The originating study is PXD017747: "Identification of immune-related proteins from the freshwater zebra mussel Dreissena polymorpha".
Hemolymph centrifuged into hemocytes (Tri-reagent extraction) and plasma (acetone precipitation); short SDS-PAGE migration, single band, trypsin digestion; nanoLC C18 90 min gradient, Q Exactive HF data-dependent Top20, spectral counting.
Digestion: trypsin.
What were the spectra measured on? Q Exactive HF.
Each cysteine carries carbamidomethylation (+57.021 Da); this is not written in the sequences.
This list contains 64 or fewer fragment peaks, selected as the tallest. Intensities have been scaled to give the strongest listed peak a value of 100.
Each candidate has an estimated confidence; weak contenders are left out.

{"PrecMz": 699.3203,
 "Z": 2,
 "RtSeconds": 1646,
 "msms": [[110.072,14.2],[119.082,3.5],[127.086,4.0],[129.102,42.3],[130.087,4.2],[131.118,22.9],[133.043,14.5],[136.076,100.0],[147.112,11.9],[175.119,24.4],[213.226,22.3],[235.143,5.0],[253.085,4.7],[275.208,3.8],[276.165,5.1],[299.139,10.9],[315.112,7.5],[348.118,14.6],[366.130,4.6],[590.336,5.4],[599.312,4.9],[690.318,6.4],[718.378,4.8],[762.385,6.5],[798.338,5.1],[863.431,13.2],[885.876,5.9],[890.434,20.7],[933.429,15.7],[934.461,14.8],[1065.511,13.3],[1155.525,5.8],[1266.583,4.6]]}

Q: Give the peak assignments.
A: y1 +R at 175.119; y2 +T at 276.165; y4 +KW at 590.336; y6 +GD at 762.385; y7 +T at 863.431; y8 +A at 934.461; y9 +M at 1065.511; b3-H2O at 315.112; p-H2O++ at 690.318; immonium C(cam) at 133.043

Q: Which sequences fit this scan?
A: ATCMATGDKWTR (prob. 99%)

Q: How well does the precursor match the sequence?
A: Since the calculated m/z is 699.3187, the error works out to +2.4 ppm.

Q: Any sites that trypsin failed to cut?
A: 1 (after K9).

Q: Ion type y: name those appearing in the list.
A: y1, y2, y4, y6, y7, y8 and y9.